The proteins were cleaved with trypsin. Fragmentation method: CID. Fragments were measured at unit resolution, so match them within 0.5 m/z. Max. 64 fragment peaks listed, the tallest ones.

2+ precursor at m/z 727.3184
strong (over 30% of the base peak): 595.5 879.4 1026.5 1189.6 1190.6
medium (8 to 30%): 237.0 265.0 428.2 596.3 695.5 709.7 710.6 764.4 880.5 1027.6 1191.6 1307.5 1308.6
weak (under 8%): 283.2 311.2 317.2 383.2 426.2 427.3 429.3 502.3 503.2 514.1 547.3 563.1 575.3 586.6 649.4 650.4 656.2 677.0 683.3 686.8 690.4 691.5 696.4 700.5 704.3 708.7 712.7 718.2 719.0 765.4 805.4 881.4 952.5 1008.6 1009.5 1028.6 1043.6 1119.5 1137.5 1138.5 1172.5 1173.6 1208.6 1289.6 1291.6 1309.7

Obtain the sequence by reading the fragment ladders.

For precursor m/z 727.3184 and charge 2+: neutral mass 1452.622 Da.

y ions in order from the C-terminus, measured from water plus a proton (19.018):
y(n) 317.2: +298.2 = residues left unassigned
y(n) 502.3: +185.1 = a gap (could be A + N, or G + K/Q, in either order)
y(n) 649.4: +147.1 = a gap consistent with F, or M(+15.99)
y(n) 764.4: +115.0 = D
y(n) 879.4: +115.0 = D
y(n) 1026.5: +147.1 = F
y(n) 1189.6: +163.1 = Y
Interval from the last y ion to the full peptide (MH+): 264.0 = a gap (could be T + Y, in either order)

Here is the b series, read from the N-terminus and starting from a proton (1.007):
b2 265.0: +264.0 = a gap (could be T + Y, in either order)
b3 428.2: +163.2 = Y
b4 575.3: +147.1 = F
b5 690.4: +115.1 = D
b6 805.4: +115.0 = D
b7 952.5: +147.1 = a gap consistent with F, or M(+15.99)
b9 1137.5: +185.0 = a gap (could be A + N, or G + K/Q, in either order)
b10 1208.6: +71.1 = A
b11 1307.5: +98.9 = V
Gap between the last b ion and the whole peptide (MH+, less water): 128.1 = K/Q

These steps get as far as [gap 264.0]YFDD[gap 147.1][gap 185.0]AV(K/Q), leaving the gaps open.

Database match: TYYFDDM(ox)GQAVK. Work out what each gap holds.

Gap 264.0 -> TY (264.111)
Gap 147.1 -> M(ox) (147.035)
Gap 185.0 -> GQ (185.080)
Calculated mass 1452.623 Da; observed 1452.622 Da.

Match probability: 0.99
Peak identities: 595.5: y10(2+), 1026.5: y9, 1189.6: y10, 879.4: y8, 1190.6: y10 13C, 1027.6: y9 13C, 237.0: a2, 880.5: y8 13C, 428.2: b3, 764.4: y7, 265.0: b2, 1307.5: b11, 1308.6: b11 13C, 502.3: y5, 649.4: y6, 1137.5: b9, 575.3: b4, 765.4: y7 13C, 690.4: b5, 805.4: b6, 677.0: y11(2+), 317.2: y3, 1208.6: b10, 1289.6: b11-H2O, 547.3: a4, 1138.5: b9 13C, 691.5: b5 13C, 429.3: b3 13C, 503.2: y5 13C, 650.4: y6 13C, 1172.5: y10-NH3, 1119.5: b9-H2O, 1173.6: y10-NH3 13C, 1008.6: y9-H2O, 952.5: b7